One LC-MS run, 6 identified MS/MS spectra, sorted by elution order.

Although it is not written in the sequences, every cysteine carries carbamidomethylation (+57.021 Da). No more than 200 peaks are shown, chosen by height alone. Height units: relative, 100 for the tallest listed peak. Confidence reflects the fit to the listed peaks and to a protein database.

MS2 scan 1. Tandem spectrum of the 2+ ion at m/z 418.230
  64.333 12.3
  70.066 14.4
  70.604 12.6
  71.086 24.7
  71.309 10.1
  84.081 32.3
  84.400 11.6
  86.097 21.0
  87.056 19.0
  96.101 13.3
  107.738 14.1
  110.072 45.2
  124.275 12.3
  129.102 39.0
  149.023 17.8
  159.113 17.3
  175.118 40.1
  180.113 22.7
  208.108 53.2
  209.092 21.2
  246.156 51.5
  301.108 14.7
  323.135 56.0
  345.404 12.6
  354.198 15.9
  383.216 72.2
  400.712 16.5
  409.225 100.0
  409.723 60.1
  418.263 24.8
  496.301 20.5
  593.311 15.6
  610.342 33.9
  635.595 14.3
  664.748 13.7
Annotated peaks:
- y1 +R, 175.118
- y2 +A, 246.156
- y3 +H, 383.216
- y4 +L, 496.301
- y5 +N, 610.342
- y6++ +P, 354.198
- y5-NH3, 593.311
- b2-H2O, 208.108
- b2-NH3, 209.092
- b3-NH3, 323.135
- prec-H2O++, 409.225
- P immonium, 70.066
- L/I immonium, 86.097
- N immonium, 87.056
- H immonium, 110.072
- prec-H2O++ 13C, 409.723
Proposed sequence: QPNLHAR (confidence 99%)
Elemental formula: C35H58N14O10

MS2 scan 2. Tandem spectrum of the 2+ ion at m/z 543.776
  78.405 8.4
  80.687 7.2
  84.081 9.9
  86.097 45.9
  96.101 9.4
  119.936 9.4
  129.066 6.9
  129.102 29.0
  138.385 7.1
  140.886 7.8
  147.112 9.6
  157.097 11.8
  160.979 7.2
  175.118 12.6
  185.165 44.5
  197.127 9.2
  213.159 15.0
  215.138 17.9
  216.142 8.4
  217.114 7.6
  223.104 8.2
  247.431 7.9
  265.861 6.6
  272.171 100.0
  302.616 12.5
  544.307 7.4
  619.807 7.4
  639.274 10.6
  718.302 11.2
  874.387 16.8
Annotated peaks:
- y1 +R, 175.118
- y2 +P, 272.171
- y6, 718.302
- y8 +GV, 874.387
- b2 +LV, 213.159
- a2, 185.165
- internal-VG-CO, 129.102
- internal-VG, 157.097
- L/I immonium, 86.097
Proposed sequence: LVGVSEDDPR (confidence 90%)
Elemental formula: C45H75N13O18

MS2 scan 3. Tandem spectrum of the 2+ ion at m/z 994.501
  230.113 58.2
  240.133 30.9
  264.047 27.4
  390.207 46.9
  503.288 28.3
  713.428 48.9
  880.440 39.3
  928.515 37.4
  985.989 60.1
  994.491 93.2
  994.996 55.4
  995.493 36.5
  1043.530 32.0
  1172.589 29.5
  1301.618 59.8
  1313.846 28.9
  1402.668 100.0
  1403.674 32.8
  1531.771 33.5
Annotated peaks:
- y4, 390.207
- y5 +L, 503.288
- y7 +PI, 713.428
- y9 +NT, 928.515
- y10 +D, 1043.530
- y11 +E, 1172.589
- y12 +E, 1301.618
- y13 +T, 1402.668
- y16++ +TQK, 880.440
- prec-NH3++, 985.989
- prec++, 994.491
- internal-TQ, 230.113
- prec++ 13C, 994.996
- prec++ 13C2, 995.493
- y13 13C, 1403.674
Proposed sequence: EVTQKTEEDNTPILGGTR (confidence 99%)
Elemental formula: C82H138N24O33

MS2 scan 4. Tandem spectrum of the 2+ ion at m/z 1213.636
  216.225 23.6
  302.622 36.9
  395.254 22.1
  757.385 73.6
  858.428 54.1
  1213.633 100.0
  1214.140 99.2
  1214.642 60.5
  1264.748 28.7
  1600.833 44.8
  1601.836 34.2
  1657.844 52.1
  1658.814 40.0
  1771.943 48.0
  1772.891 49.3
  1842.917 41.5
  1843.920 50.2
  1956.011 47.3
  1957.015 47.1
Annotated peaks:
- y6, 757.385
- y7 +T, 858.428
- y14, 1600.833
- y15 +G, 1657.844
- y17 +AN, 1842.917
- y18 +L, 1956.011
- prec++, 1213.633
- prec++ 13C, 1214.140
- prec++ 13C2, 1214.642
- y14 13C, 1601.836
- y17 13C, 1843.920
- y18 13C, 1957.015
Proposed sequence: KENVLANGPAFTNLVTPENLER (confidence 90%)
Elemental formula: C106H172N30O35

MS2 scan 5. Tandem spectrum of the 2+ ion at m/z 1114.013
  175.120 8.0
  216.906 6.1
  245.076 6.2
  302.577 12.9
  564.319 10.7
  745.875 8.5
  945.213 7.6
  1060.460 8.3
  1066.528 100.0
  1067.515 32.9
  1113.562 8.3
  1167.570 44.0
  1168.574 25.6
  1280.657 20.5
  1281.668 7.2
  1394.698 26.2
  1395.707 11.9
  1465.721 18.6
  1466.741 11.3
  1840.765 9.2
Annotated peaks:
- y1 +R, 175.120
- y4 +FEI, 564.319
- y8, 1066.528
- y9 +T, 1167.570
- y10 +L, 1280.657
- y11 +N, 1394.698
- y12 +A, 1465.721
- b10, 1060.460
- internal-ED, 245.076
- y9 13C, 1168.574
- y10 13C, 1281.668
- y11 13C, 1395.707
Proposed sequence: TSAEDEEANLTPNQYFEIR (confidence 90%)
Elemental formula: C95H143N25O37

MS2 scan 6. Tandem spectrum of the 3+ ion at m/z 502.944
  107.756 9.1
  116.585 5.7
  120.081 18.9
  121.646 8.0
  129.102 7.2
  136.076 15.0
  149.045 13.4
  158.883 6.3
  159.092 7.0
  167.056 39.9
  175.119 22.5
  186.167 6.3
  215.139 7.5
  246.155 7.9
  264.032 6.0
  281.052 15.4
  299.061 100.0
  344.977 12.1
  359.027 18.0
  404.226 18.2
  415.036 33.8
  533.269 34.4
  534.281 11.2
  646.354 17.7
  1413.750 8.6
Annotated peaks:
- y1 +R, 175.119
- y2 +A, 246.155
- y4 +SA, 404.226
- y5 +E, 533.269
- y6 +L, 646.354
- b2 +LT, 215.139
- Y immonium, 136.076
Proposed sequence: LTGVYLDVLESAAR (confidence 90%)
Elemental formula: C67H111N17O22

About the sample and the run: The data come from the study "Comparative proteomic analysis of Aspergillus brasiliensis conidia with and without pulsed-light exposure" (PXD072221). Sample organism: Aspergillus brasiliensis CBS 101740. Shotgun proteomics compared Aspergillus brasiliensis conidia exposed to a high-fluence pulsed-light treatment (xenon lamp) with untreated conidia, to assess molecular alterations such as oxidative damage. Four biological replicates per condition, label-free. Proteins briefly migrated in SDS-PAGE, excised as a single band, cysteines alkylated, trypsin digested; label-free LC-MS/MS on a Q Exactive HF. Sample details: strain: CBS 101740; material: conidia; treatment: untreated control; dose: 0 J/cm2. Digestion protease: trypsin. Tandem mass spectra were obtained on Q Exactive HF.